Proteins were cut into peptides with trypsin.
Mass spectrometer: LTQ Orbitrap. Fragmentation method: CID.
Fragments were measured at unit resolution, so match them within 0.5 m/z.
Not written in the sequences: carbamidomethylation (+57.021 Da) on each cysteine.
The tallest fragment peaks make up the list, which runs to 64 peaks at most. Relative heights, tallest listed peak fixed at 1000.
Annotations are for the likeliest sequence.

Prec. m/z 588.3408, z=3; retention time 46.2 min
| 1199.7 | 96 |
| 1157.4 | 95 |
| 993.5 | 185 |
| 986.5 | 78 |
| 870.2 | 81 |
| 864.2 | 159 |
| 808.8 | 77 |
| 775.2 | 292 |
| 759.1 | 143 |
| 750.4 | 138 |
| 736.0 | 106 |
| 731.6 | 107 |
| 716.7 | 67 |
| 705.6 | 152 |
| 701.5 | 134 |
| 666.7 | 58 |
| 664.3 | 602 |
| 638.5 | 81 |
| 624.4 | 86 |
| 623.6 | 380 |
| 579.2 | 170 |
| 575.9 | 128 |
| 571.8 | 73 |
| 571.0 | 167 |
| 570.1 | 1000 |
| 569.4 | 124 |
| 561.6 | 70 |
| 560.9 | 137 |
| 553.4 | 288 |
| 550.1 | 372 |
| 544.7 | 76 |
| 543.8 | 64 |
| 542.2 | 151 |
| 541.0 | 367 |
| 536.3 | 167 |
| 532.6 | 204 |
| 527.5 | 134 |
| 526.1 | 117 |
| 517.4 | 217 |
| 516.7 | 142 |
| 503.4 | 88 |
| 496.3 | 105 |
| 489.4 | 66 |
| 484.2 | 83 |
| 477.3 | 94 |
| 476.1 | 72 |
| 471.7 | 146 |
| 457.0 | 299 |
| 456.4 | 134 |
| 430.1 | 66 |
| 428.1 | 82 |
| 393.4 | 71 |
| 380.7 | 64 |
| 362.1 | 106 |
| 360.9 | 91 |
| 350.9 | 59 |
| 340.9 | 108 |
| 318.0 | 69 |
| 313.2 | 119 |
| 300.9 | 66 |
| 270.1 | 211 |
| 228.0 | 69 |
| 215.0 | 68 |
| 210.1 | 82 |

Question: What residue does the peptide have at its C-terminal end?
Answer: K = lysine.

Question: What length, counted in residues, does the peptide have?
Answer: It contains 16 residues.

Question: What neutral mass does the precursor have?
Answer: 1762.001 Da, the result of (m/z minus 1.00728) times 3.

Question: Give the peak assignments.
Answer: 360.9 y3 +DVK; 517.4 y5 +GV; 664.3 y6 +F; 993.5 y9 +ESL; 484.2 y13+++; 775.2 y14++ +V; 215.0 b2 +TL; 570.1 b5 +VKQ; 986.5 b9; 550.1 b10++ +L; 623.6 b11++ +F; 808.8 b15++; 544.7 y10-H2O++; 750.4 b14-H2O++; 571.0 b5 iso1

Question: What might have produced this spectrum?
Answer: TLVKQSIESLFGVDVK (99%)

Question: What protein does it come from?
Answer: Large ribosomal subunit protein uL23 (rplW, A0A2T5IPA0), residues 36 to 51.

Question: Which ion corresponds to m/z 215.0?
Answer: What appears at m/z 215.0 is b2, namely the first 2 residues (TL), charge 1+.